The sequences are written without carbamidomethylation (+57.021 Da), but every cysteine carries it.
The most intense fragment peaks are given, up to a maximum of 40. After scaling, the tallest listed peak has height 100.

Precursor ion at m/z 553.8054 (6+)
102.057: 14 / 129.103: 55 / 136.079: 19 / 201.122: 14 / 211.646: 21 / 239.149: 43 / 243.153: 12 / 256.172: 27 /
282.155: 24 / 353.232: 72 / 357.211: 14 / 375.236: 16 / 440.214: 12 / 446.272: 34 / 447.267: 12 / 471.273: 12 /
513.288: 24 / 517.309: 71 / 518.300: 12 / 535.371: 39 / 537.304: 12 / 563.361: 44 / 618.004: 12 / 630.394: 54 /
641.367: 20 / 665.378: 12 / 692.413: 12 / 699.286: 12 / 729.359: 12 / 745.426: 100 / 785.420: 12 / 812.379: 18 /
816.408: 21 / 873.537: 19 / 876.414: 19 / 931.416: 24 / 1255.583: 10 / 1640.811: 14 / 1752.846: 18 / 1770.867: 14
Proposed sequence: VRPPLEQTRPVQDSTDRLQDIKDIAATVR, 90%
Modified residues: none; Calculated mass: 3316.7852 Da; Precursor mass error: +1.1 ppm; Bonds covered: 9 of 28
Peak assignments: 102.057 is imm(E), 201.122 is int TV, 239.149 is b2-NH3, 256.172 is b2, 353.232 is b3, 357.211 is int DIK, 375.236 is y3, 440.214 is int PVQD, 446.272 is y4, 517.309 is y5, 535.371 is a5, 563.361 is b5, 630.394 is y6, 692.413 is b6, 745.426 is y7

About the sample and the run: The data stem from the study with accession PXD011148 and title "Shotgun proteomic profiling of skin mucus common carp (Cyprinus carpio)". Species of origin: Cyprinus carpio. Conditions of this sample: material: skin mucus; treatment: Ichthyophthirius multifiliis exposure by cohabitation; time: 9 days post-exposure; group: exposed 9 days. Peptides were produced with trypsin as the protease. Source instrument: TripleTOF 5600.